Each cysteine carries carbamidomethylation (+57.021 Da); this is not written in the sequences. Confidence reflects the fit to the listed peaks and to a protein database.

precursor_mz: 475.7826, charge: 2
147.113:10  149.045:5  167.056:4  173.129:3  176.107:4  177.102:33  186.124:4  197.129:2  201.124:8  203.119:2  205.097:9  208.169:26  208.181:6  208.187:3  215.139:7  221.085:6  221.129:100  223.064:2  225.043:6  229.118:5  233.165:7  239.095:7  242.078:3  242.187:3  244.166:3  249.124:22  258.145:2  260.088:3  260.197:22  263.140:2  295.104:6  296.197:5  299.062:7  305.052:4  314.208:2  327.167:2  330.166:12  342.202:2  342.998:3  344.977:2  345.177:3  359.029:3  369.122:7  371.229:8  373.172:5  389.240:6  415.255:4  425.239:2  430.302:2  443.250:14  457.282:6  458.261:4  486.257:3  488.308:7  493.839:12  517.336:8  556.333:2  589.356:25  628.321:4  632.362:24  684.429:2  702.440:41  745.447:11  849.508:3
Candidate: TFITVEIK (99%)
Modifications: none
Elemental formula: C45H75N9O13
Share of listed intensity explained: 54%
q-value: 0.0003
Precursor neutral mass: 949.551 Da
Fragment assignments:
147.113:10(y1)  149.045:5(?)  167.056:4(?)  173.129:3(internal TV-CO)  176.107:4(?)  177.102:33(?)  186.124:4(?)  197.129:2(internal IT-H2O)  201.124:8(internal TV)  203.119:2(?)  205.097:9(?)  208.169:26(?)  208.181:6(?)  208.187:3(?)  215.139:7(internal IT)  221.085:6(?)  221.129:100(a2)  223.064:2(?)  225.043:6(?)  229.118:5(internal VE)  233.165:7(?)  239.095:7(?)  242.078:3(?)  242.187:3(y2-H2O)  244.166:3(?)  249.124:22(b2)  258.145:2(?)  260.088:3(?)  260.197:22(y2)  263.140:2(?)  295.104:6(?)  296.197:5(internal ITV-H2O)  299.062:7(?)  305.052:4(?)  314.208:2(internal ITV)  327.167:2(?)  330.166:12(internal TVE)  342.202:2(internal VEI)  342.998:3(?)  344.977:2(?)  345.177:3(?)  359.029:3(?)  369.122:7(?)  371.229:8(y3-H2O)  373.172:5(?)  389.240:6(y3)  415.255:4(?)  425.239:2(?)  430.302:2(?)  443.250:14(internal ITVE)  457.282:6(?)  458.261:4(?)  486.257:3(?)  488.308:7(y4)  493.839:12(?)  517.336:8(?)  556.333:2(?)  589.356:25(y5)  628.321:4(?)  632.362:24(?)  684.429:2(y6-H2O)  702.440:41(y6)  745.447:11(?)  849.508:3(y7)

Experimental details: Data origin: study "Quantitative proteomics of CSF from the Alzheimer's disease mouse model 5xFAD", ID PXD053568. The sample derives from Mus musculus. The study tests how amyloid pathology in the 5xFAD Alzheimer's disease mouse model changes the cerebrospinal fluid proteome, using an improved CSF collection method. CSF from 7-month-old 5xFAD mice and wild-type littermates (n = 5 each) was analysed by label-free LC-MS/MS with both data-dependent and data-independent acquisition. The sample: material: cerebrospinal fluid. Digest: trypsin. Fragmentation by HCD; spectra measured on Q Exactive HF.